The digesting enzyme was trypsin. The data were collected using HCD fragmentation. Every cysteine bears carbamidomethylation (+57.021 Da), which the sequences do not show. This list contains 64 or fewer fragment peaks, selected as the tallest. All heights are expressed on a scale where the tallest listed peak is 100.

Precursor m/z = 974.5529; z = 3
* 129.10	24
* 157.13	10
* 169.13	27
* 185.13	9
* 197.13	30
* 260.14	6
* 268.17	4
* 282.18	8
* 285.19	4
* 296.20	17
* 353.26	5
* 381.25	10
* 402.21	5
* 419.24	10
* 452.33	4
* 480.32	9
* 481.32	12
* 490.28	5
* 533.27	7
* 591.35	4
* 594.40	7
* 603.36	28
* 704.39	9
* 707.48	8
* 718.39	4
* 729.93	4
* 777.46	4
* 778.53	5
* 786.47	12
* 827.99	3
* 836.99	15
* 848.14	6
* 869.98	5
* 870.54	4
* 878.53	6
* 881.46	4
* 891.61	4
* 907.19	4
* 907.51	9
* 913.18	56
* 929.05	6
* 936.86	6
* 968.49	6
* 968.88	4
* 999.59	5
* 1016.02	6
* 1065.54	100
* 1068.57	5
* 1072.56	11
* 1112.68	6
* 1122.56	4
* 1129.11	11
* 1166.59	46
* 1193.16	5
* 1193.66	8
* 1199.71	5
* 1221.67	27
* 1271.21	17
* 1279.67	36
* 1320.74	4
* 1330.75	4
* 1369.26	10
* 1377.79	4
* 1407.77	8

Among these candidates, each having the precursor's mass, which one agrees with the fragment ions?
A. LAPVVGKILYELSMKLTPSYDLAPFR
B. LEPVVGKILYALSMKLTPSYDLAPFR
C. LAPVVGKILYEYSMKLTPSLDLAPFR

Option A: LAPVVGKILYELSMKLTPSYDLAPFR.

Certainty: high
What each peak is:
m/z 419.24: y3
m/z 490.28: y4
m/z 603.36: y5
m/z 718.39: y6
m/z 881.46: y7
m/z 968.49: y8
m/z 1065.54: y9
m/z 533.27: y9²⁺
m/z 1166.59: y10
m/z 1279.67: y11
m/z 1407.77: y12
m/z 704.39: y12²⁺
m/z 1016.02: y17²⁺
m/z 1072.56: y18²⁺
m/z 1129.11: y19²⁺
m/z 1193.16: y20²⁺
m/z 1221.67: y21²⁺
m/z 1271.21: y22²⁺
m/z 1320.74: y23²⁺
m/z 1369.26: y24²⁺
m/z 913.18: y24³⁺
m/z 936.86: y25³⁺
m/z 185.13: b2
m/z 282.18: b3
m/z 381.25: b4
m/z 480.32: b5
m/z 778.53: b8
m/z 891.61: b9
m/z 878.53: b16²⁺
m/z 929.05: b17²⁺
m/z 402.21: y3-NH3
m/z 157.13: a2
m/z 353.26: a4
m/z 452.33: a5
m/z 968.88: p-NH3³⁺
m/z 169.13: int. PV-CO
m/z 197.13: int. PV
m/z 260.14: int. MK
m/z 268.17: int. APV
m/z 285.19: int. VGK
m/z 296.20: int. PVV
m/z 481.32: int. PVVGK
m/z 594.40: int. PVVGKI
m/z 1193.66: y20²⁺ 13C